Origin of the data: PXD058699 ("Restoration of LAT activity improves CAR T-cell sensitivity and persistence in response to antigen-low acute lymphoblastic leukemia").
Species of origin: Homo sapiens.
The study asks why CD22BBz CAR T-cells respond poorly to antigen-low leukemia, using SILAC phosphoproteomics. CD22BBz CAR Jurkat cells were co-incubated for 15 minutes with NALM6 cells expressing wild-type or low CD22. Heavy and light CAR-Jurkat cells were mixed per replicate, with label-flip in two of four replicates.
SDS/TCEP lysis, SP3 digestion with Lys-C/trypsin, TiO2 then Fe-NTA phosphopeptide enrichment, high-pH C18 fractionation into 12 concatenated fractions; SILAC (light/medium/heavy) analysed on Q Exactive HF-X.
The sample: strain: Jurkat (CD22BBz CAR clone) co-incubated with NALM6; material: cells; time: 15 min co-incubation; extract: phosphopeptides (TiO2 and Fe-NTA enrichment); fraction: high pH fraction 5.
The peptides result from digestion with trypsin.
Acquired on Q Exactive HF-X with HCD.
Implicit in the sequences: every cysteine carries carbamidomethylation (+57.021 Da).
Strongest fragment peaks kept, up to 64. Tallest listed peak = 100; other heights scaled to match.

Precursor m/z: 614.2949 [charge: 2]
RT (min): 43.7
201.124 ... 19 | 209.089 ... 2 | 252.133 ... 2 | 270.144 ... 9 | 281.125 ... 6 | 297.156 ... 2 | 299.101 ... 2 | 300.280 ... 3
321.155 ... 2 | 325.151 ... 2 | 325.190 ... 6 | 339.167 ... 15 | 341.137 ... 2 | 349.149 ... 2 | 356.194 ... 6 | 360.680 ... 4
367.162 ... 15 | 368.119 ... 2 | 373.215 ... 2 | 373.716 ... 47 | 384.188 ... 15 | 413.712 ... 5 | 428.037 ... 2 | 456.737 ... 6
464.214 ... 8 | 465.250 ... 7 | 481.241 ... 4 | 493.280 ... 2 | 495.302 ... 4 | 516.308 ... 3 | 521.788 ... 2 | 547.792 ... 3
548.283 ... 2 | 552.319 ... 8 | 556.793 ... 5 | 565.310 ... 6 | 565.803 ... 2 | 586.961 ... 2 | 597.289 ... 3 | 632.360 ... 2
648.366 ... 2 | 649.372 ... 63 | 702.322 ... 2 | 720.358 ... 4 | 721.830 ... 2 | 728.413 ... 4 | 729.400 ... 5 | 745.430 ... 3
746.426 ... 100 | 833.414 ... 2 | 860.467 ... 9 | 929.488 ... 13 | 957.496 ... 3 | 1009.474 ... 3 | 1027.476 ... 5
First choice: SIS(+79.97)NPPGSNLR(+6.02), very strong, 99%
Modifications: phosphorylation on S3 and a heavy SILAC label on R11 | Calculated monoisotopic mass: 1226.5752 Da | Share of listed intensity explained: 74% | Cleavages seen: 6 of 10 | Species: Homo sapiens | Observed mass: 1226.575 Da | Stretches of unproven order: S1-I2, S8-R11
Fragment annotation:
- b2, 201.124
- PPG internal, 252.133
- b3-98, 270.144
- y6^2+, 325.190
- PPGS internal, 339.167
- b3, 368.119
- y7^2+, 373.716
- b4-98, 384.188
- y9-98^2+, 465.250
- b5-98, 481.241
- y4, 495.302
- y10-98^2+, 521.788
- y5, 552.319
- p-98^2+, 565.310
- y6, 649.372
- y7-18, 728.413
- y7-17, 729.400
- y7, 746.426
- y8, 860.467
- y9-98, 929.488